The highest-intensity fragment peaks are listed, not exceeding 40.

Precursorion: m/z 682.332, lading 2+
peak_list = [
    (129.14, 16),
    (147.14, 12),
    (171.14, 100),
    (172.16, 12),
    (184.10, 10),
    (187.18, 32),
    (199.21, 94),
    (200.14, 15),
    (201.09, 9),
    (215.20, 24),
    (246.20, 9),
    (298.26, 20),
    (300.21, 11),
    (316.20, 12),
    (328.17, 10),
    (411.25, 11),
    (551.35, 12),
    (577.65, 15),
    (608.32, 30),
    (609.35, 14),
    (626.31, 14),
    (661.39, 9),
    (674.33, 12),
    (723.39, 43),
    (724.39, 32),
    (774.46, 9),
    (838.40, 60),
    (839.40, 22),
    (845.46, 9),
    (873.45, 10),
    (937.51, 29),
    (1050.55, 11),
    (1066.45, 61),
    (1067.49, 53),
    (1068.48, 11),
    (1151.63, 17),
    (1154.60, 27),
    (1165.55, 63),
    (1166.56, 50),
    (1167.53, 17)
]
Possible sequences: {"VVVC(+125.05)DN(+0.98)GTGFVK": 0.95}
PTMs: N-ethylmaleimide on C4 and deamidation on N6 | Molecular formula: C60H94N14O20S | Calculated mass: 1362.6490 Da | Explained intensity: 59% | Backbone bonds with an ion: 8 of 11 | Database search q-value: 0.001
Fragment annotation: 147.14 y1 | 246.20 y2 | 551.35 y5 | 608.32 y6 | 723.39 y7 | 838.40 y8 | 1066.45 y9 | 1165.55 y10 | 199.21 b2 | 298.26 b3 | 129.14 y1-H2O | 171.14 a2 | 609.35 y6 isotope | 839.40 y8 isotope | 1166.56 y10 isotope

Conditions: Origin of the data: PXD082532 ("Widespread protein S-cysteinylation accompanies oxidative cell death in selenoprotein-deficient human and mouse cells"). Species in the dataset: Homo sapiens and Mus musculus. Experimental condition: extract: in-gel tryptic digest. Proteolysis: trypsin. Spectra from Orbitrap Fusion Lumos, fragmentation method HCD. The fragment scans are low resolution (about ±0.5 m/z).